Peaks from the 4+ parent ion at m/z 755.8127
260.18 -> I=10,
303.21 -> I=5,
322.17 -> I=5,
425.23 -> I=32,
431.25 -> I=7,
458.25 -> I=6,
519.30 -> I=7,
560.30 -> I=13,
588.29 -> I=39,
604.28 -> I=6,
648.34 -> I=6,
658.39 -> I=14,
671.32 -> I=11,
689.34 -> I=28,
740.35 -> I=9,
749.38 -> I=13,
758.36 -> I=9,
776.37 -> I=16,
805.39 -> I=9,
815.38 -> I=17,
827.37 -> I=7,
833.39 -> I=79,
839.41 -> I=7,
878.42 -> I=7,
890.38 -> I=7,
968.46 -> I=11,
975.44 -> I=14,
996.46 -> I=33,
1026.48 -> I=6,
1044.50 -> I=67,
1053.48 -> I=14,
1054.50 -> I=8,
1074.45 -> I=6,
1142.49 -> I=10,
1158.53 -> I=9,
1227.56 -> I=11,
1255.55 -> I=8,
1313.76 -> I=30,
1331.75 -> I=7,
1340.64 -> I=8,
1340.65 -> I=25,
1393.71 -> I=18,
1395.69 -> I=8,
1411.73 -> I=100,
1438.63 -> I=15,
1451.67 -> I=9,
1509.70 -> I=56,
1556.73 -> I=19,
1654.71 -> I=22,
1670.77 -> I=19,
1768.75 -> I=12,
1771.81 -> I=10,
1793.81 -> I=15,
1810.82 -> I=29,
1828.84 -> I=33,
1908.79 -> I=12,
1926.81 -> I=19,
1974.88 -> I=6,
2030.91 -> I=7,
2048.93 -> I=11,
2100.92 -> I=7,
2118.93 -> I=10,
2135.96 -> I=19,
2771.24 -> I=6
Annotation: {"303.21": "y2", "519.30": "y4", "749.38": "y6", "878.42": "y7", "425.23": "b4", "588.29": "b5", "689.34": "b6", "776.37": "b7", "833.39": "b8", "996.46": "b9", "1053.48": "b10", "1044.50": "y9-H3PO4", "1158.53": "y10-H3PO4", "1438.63": "y12-H3PO4", "1654.71": "y14-H3PO4", "1768.75": "y15-H3PO4", "1926.81": "y17-H3PO4", "758.36": "b7-H2O", "815.38": "b8-H2O", "560.30": "a5", "805.39": "a8", "968.46": "a9"}
Peptide: RGPNYTSGYGTNSELS[Phospho]NPS[Phospho]ETESERK - 80%; alternatively RGPNYTSGYGTNS[Phospho]ELSNPS[Phospho]ETESERK - 15%
Same sequence; the site is what is uncertain.
Taxon: Homo sapiens | Precursor neutral mass: 3019.222 Da

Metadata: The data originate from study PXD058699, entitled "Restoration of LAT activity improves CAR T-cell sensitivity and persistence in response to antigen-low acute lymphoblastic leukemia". The sample originates from Homo sapiens. The peptides come from proteins digested with trypsin. Which instrument? Q Exactive HF-X. Where isotope peaks gave a fragment's charge, it was converted to its singly charged m/z.